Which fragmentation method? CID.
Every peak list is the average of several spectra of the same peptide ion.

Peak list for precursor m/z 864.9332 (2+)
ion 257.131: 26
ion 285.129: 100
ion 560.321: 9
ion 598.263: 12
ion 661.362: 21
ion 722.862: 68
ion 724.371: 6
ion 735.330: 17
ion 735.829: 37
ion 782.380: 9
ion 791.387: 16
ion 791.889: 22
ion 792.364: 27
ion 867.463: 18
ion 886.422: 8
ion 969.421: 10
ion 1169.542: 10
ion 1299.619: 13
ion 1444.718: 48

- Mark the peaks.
  560.321	y4
661.362	y5
1444.718	y12
722.862	y12²⁺
791.387	y13²⁺
285.129	b2
598.263	b5
969.421	b8
1169.542	b10
735.330	b12²⁺
791.889	b13²⁺
782.380	y13-H2O²⁺
257.131	a2

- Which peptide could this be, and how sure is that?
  {"FHPTDEELVTHYLK": "99%"}